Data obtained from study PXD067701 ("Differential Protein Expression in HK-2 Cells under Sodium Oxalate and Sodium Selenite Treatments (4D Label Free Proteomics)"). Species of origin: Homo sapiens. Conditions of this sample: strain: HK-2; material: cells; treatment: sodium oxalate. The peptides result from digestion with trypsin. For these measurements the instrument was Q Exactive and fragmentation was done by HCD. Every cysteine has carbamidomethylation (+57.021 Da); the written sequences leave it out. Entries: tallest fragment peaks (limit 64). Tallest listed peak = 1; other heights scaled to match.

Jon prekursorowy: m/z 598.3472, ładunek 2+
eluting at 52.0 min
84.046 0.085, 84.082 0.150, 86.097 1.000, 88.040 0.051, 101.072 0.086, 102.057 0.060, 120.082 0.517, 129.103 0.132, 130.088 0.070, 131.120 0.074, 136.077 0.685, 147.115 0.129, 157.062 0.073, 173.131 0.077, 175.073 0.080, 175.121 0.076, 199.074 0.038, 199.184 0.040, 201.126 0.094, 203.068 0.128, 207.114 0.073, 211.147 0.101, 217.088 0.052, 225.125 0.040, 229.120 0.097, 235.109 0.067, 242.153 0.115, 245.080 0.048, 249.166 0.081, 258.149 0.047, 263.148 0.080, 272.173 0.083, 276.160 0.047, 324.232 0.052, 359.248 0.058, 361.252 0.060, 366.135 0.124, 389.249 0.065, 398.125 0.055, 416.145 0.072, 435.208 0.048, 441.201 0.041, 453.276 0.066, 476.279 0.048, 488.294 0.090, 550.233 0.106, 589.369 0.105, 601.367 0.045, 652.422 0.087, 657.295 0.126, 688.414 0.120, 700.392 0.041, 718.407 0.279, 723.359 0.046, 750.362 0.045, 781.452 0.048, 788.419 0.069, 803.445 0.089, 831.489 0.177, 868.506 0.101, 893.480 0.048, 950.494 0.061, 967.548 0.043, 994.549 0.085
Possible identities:
1) IDVSEGPLIPR (0.75)
Measured neutral mass: 1194.680 Da
Fragment matches: 86.097 [immonium L/I], 868.506 [y8], 229.120 [b2], 201.126 [a2], 652.422 [y6], 84.046 [immonium E-18], 272.173 [y2], 175.121 [y1], 102.057 [immonium E], 324.232 [int. PLI], 88.040 [immonium D], 781.452 [y7], 967.548 [y9]